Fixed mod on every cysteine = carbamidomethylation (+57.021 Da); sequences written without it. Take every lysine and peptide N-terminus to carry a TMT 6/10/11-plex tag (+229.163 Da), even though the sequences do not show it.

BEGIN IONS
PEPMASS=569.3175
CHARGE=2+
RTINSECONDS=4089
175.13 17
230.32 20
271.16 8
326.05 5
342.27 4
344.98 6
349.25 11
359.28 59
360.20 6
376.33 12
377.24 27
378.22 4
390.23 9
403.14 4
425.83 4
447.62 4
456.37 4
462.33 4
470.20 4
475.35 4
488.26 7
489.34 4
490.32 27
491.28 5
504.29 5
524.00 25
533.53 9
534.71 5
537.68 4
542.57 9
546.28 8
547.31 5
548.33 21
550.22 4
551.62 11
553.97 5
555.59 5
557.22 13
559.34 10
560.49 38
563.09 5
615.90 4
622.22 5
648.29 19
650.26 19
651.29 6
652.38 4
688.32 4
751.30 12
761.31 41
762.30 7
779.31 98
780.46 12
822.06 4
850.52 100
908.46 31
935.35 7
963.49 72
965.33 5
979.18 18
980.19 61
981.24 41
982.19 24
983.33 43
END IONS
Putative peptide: FLCEALR
Confidence: very strong, 99%
Other candidates: nothing close
Calculated monoisotopic mass: 1136.6215 Da; Bond coverage: 6 of 6; Protein match: NACHT, LRR and PYD domains-containing protein 2 (NLRP2, Q9NX02); Protein positions: 944-950
Peaks accounted for: 850.52: b5 | 779.31: b4 | 963.49: b6 | 359.28: y3 | 761.31: y6 | 560.49: precursor-18(2+) | 377.24: b1 | 490.32: b2 | 648.29: y5 | 650.26: b3 | 175.13: y1 | 780.46: b4 13C | 349.25: a1 | 271.16: y2-17 | 762.30: y6 13C | 488.26: y4 | 360.20: y3 13C | 651.29: b3 13C | 491.28: b2 13C | 470.20: y4-18 | 342.27: y3-17 | 462.33: a2 | 378.22: b1 13C

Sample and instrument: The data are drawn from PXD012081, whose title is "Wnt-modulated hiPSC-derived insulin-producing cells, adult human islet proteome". The material is from Homo sapiens. Experimental condition: run type: fraction series; material: hiPSC-derived pancreatic endocrine cells and adult pancreatic islets (mixed in TMT pool); extract: basic pH reversed-phase peptide fraction. The enzyme used for digestion was trypsin. For these measurements the instrument was Orbitrap Fusion and fragmentation was done by CID. The fragment scans are low resolution (about ±0.5 m/z).